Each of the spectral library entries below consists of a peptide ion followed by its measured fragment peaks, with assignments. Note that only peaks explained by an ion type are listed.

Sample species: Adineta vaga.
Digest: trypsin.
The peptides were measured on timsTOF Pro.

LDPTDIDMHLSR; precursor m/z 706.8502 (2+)
• 314.136 = 473 = int. DPT
• 512.298 = 725 = y4
• 542.247 = 594 = b5
• 583.788 = 510 = y10-H2O++
• 643.339 = 510 = y5
• 758.358 = 2089 = y6
• 853.428 = 536 = y7-H2O
• 871.449 = 1069 = y7
• 986.467 = 1427 = y8
• 1087.518 = 2063 = y9
• 1166.562 = 663 = y10-H2O
• 1167.572 = 685 = y10-H2O M+1
• 1184.574 = 10000 = y10
• 1299.609 = 2681 = y11
Reliability: 99%

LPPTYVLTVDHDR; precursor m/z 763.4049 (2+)
• 427.207 = 789 = y3
• 459.228 = 291 = int. PPTY
• 525.208 = 175 = y4-NH3
• 542.228 = 175 = y4
• 554.295 = 187 = b5-H2O
• 558.289 = 441 = int. PPTYV
• 641.302 = 244 = y5
• 643.386 = 280 = a6
• 658.336 = 722 = y11++
• 671.378 = 645 = b6
• 697.861 = 284 = y12-H2O++
• 742.345 = 1105 = y6
• 855.434 = 1255 = y7
• 954.499 = 1152 = y8
• 1117.568 = 693 = y9
• 1218.604 = 209 = y10
• 1315.662 = 3639 = y11
• 1394.702 = 577 = y12-H2O
• 1412.718 = 10000 = y12
Reliability: 99%

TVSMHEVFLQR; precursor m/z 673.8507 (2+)
• 288.156 = 310 = b3
• 356.140 = 218 = int. SMH
• 416.264 = 236 = y3
• 485.183 = 174 = int. SMHE
• 528.261 = 357 = a5
• 556.255 = 447 = b5
• 563.332 = 906 = y4
• 662.400 = 1335 = y5
• 685.299 = 576 = b6
• 784.365 = 304 = b7
• 791.443 = 2448 = y6
• 928.502 = 3210 = y7
• 931.435 = 202 = b8
• 1059.542 = 1041 = y8
• 1128.562 = 363 = y9-H2O
• 1146.574 = 3879 = y9
• 1245.645 = 511 = y10
• 1346.692 = 10000 = prec
Reliability: 99%

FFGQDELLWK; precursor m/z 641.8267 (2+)
• 267.149 = 2527 = a2
• 295.144 = 738 = b2
• 333.194 = 1294 = y2
• 352.167 = 308 = b3
• 358.163 = 645 = int. DEL
• 430.160 = 268 = int. GQDE
• 446.278 = 1179 = y3
• 471.244 = 351 = int. DELL
• 559.362 = 1066 = y4
• 688.403 = 980 = y5
• 803.430 = 2942 = y6
• 914.460 = 568 = y7-NH3
• 931.488 = 1359 = y7
• 971.485 = 786 = y8-NH3
• 988.510 = 10000 = y8
• 1118.556 = 445 = y9-NH3
• 1135.579 = 2673 = y9
• 1282.655 = 604 = prec
Reliability: 99%